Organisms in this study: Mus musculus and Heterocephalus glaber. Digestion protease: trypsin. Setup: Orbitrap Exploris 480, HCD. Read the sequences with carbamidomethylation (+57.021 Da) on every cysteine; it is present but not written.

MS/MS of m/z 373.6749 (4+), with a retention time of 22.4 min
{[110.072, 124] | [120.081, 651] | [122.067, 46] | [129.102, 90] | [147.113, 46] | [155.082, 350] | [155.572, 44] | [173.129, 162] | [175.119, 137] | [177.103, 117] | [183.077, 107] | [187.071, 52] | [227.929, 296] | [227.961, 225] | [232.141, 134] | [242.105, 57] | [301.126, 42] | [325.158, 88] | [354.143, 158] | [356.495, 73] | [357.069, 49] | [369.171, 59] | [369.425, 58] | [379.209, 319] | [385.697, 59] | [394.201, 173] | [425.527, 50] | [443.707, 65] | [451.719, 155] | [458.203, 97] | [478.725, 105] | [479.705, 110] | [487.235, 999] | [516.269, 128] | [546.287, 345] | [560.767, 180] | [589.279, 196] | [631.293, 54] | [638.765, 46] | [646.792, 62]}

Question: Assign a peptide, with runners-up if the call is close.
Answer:
1. QADGFADRDHFGR: 99%

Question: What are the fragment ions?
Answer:
110.072	immonium H
120.081	immonium F
175.119	y1
183.077	b2-NH3
187.071	int AD
232.141	y2
325.158	y8(3+)
354.143	b4-H2O
369.171	parent-H2O(4+)
369.425	parent-H2O(4+) 13C
379.209	y3
394.201	y6(2+)
451.719	y7(2+)
458.203	int ADRD
478.725	y8-NH3(2+)
479.705	b9-H2O(2+)
487.235	y8(2+)
516.269	y4
560.767	y9(2+)
589.279	y10(2+)
631.293	y5
646.792	y11(2+)

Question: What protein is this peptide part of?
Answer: Methylcrotonoyl-CoA carboxylase beta chain, mitochondrial (GW7_11004, G5C0H5, Heterocephalus glaber), residues 181 to 193; it is shared, with other genes numbering 1.

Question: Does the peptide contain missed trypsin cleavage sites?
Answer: 1 (after R8).